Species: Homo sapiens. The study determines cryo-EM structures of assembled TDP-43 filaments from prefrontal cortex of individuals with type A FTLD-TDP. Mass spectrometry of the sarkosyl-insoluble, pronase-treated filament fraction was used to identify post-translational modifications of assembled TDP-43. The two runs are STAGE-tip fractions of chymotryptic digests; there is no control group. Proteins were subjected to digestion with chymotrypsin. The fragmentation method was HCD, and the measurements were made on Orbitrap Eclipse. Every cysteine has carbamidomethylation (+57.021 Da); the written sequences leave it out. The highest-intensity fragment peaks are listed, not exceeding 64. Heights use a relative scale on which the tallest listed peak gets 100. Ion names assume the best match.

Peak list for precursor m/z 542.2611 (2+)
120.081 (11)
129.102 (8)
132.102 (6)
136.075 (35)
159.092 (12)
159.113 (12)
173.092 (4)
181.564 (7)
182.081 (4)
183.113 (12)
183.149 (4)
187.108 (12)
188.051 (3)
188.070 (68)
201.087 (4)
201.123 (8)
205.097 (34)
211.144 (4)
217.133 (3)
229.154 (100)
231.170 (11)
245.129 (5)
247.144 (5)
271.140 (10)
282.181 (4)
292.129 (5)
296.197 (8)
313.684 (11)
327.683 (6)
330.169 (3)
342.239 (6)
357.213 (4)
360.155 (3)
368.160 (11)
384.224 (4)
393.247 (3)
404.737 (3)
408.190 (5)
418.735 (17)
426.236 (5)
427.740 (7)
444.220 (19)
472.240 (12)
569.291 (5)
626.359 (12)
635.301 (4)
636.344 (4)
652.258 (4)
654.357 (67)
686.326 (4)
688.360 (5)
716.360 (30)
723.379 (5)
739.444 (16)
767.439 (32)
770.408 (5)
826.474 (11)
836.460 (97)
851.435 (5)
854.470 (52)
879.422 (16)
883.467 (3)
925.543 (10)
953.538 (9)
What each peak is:
- 205.10: y1+ +W
- 368.16: y2+ +Y
- 357.21: b3+ +KVE
- 472.24: b4+ +D
- 569.29: b5+ +P
- 716.36: b6+ +F
- 879.42: b7+ +Y
- 211.14: b2-NH3+
- 120.08: F immonium
- 136.08: Y immonium
- 159.09: W immonium
Rank 1: KVEDPFYW
Confidence: almost certain, 99%
Modifications: none
Formula: C54H70N10O14
Mass error: +0.3 ppm
Matched intensity: 19%
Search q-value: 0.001
From protein: Myelin-oligodendrocyte glycoprotein (MOG, Q16653)
Residues: 143-150
Measured neutral mass: 1082.508 Da